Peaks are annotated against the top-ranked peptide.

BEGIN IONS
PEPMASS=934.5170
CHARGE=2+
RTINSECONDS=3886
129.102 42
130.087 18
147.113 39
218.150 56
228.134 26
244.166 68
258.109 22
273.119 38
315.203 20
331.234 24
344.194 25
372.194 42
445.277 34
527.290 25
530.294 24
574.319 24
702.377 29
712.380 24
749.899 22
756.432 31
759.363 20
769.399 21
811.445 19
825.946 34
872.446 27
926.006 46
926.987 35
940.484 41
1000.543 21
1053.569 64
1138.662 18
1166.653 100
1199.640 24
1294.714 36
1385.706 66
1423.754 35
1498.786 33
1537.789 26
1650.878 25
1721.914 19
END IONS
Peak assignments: {"129.10": "y1-H2O", "130.09": "y1-NH3", "147.11": "y1", "218.15": "y2", "228.13": "b2", "258.11": "internal-QE", "331.23": "y3", "445.28": "y4", "527.29": "b9++", "574.32": "y5", "702.38": "y6", "712.38": "b12++", "756.43": "y13++", "769.40": "b13++", "811.45": "b7", "825.95": "b14++", "926.01": "precursor-NH3++", "940.48": "b8", "1053.57": "b9", "1138.66": "a10", "1166.65": "b10", "1294.71": "b11", "1423.75": "b12", "1537.79": "b13", "1650.88": "b14", "1721.91": "b15"}
Proposed peptides:
- INEARVQELIQENLAK, high
Modified residues: none | Molecular formula: C80H138N24O27 | Mass error: +1.7 ppm | Share of listed intensity explained: 65% | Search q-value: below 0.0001 | Source protein: Myotubularin-related protein 13 (Sbf2, E9PXF8) | Protein positions: 496-511 | Observed mass: 1867.019 Da | Order not fixed by the main ion series: I1-N2, A4-Q7

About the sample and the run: Sample: Mus musculus. Sample details: strain: NRAS-mutated mouse melanoma cells; material: cultured melanoma cells; medium: HAM F-12 with 10% fetal bovine serum; extract: anti-ARAF immunoprecipitation, on-bead tryptic digest. The peptides result from digestion with trypsin. Spectra from Q Exactive HF-X, fragmentation method HCD.